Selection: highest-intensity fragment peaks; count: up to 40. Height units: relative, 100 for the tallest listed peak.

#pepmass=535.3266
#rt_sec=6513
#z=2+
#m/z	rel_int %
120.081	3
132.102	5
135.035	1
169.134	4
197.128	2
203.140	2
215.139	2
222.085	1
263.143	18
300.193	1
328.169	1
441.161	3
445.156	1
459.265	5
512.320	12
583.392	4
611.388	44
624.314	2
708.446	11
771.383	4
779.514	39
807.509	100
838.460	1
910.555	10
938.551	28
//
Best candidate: RLLEVPVML 99%
Modified residues: none
Molecular formula: C49H88N12O12S
Theoretical neutral mass: 1068.6365 Da
Precursor mass error: +2.0 ppm
Protein match: Isochorismatase domain-containing protein 2 (ISOC2, Q96AB3)
Residues: 49-57
Taxon: Homo sapiens
Order taken from the database: R1-E4
Identified fragments: 807.509 [b7] | 611.388 [b5] | 779.514 [a7] | 938.551 [b8] | 263.143 [y2] | 512.320 [b4] | 708.446 [b6] | 910.555 [a8] | 132.102 [y1] | 459.265 [y4] | 169.134 [int VP-CO] | 583.392 [a5] | 197.128 [int VP] | 328.169 [int PVM]

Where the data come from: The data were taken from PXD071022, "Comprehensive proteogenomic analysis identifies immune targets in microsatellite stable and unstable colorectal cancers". In terms of species, the sample is from Homo sapiens. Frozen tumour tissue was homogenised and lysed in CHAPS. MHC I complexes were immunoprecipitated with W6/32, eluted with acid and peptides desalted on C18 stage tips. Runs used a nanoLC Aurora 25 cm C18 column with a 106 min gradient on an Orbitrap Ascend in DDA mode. The sample: material: primary tumor tissue (rectum); clinical group: rectum adenocarcinoma; extract: HLA class I peptides (W6/32 immunoprecipitation). The analysis was done without digesting the sample with a protease. MS instrument: Orbitrap Ascend.